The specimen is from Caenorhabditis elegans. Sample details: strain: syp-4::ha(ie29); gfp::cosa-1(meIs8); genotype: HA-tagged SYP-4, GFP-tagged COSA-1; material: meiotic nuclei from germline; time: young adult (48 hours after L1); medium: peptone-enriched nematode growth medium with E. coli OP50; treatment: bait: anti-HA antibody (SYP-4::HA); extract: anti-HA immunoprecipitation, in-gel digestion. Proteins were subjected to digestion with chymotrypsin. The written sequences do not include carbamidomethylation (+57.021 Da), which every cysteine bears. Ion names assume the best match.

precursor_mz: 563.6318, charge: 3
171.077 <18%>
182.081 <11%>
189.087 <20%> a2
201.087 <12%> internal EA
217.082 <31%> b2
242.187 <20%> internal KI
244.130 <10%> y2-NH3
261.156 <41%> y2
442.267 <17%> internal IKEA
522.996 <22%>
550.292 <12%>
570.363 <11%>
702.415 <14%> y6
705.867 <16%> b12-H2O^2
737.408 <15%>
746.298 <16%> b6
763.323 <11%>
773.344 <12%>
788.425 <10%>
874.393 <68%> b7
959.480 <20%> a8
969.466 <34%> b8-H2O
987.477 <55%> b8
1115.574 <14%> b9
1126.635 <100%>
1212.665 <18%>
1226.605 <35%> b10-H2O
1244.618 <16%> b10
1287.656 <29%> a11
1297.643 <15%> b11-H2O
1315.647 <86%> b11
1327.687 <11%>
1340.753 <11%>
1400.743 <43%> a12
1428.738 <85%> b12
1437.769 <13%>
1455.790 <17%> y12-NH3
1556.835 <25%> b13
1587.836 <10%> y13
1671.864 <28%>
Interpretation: TDEDREKIKEAIKN (firm)
Modifications: none; Precursor error: -0.3 ppm; Matched intensity: 71%; Bond coverage: 10 of 13; Protein: Probable U2 small nuclear ribonucleoprotein A' (mog-2, Q9BLB6); Position in protein: 200-213; Organism: Caenorhabditis elegans; Neutral mass: 1687.874 Da; Residues whose order the peaks leave open: E3-E6